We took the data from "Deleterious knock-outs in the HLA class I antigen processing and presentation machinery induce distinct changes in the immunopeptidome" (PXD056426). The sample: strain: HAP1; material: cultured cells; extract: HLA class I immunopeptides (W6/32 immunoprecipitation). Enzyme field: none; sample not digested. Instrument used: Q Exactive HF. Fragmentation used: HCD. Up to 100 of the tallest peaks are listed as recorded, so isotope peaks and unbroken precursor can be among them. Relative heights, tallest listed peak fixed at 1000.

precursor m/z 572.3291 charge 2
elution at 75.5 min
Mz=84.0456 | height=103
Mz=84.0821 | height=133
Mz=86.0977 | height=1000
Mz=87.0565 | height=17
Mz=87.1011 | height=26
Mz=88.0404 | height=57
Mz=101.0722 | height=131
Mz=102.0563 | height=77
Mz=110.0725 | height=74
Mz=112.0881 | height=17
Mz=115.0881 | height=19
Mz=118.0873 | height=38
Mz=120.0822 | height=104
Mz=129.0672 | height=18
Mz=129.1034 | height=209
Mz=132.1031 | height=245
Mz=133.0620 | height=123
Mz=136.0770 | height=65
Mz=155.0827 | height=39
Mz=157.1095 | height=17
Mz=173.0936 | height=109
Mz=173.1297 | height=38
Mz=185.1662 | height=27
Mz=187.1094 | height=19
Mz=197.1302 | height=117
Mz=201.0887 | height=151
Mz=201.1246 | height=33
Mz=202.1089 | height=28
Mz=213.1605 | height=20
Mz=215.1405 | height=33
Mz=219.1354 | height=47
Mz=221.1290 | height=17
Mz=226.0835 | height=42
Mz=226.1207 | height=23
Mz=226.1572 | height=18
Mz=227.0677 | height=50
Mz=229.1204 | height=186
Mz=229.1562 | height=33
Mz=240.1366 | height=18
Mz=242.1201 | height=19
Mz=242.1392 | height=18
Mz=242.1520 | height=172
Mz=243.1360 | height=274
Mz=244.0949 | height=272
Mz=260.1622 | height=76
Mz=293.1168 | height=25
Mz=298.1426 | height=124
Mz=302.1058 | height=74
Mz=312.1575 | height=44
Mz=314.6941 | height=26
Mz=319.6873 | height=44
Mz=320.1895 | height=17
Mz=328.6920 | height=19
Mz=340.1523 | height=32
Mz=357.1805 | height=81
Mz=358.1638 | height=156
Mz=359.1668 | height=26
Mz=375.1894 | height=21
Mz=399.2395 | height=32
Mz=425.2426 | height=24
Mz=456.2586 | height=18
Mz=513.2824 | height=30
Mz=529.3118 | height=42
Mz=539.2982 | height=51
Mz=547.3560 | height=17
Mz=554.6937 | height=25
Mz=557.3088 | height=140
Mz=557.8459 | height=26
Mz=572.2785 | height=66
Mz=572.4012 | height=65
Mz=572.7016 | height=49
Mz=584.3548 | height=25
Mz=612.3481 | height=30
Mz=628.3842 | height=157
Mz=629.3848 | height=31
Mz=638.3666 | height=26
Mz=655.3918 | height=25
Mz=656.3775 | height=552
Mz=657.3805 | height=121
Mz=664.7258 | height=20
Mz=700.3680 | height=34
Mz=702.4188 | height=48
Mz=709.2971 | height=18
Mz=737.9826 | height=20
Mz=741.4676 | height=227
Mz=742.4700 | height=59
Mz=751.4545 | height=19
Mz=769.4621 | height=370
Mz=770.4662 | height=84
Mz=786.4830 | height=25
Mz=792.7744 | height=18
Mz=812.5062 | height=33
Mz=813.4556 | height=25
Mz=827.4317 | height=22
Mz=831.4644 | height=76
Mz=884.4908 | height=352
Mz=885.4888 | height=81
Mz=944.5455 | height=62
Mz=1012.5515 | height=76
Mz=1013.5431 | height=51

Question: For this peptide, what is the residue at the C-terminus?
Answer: L/I = leucine or isoleucine.

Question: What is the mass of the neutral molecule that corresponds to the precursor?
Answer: Subtract 1.00728 from the m/z and multiply the result by 2: 1142.644 Da.

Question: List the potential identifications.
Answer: REIGTVIDQI (0.99)

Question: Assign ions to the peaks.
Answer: 132.1031: y1, 260.1622: y2, 375.1894: y3, 399.2395: b3, 456.2586: b4, 557.3088: b5, 656.3775: b6, 328.6920: b6^2, 769.4621: b7, 884.4908: b8, 1012.5515: b9, 242.1520: y2-H2O, 243.1360: y2-NH3, 357.1805: y3-H2O, 358.1638: y3-NH3, 539.2982: b5-H2O, 638.3666: b6-H2O, 319.6873: b6-H2O^2, 751.4545: b7-H2O, 529.3118: a5, 628.3842: a6, 741.4676: a7, 173.1297: int TV-CO, 185.1662: int VI-CO, 201.1246: int TV, 213.1605: int VI, 229.1204: int ID, 244.0949: int DQ, 84.0456: imm E-H2O, 86.0977: imm L/I, 88.0404: imm D, 101.0722: imm Q, 102.0563: imm E, 112.0881: imm R-NH3, 87.1011: imm L/I 13C, 320.1895: b6-H2O^2 13C, 359.1668: y3-NH3 13C, 629.3848: a6 13C, 657.3805: b6 13C, 742.4700: a7 13C, 770.4662: b7 13C, 885.4888: b8 13C, 1013.5431: b9 13C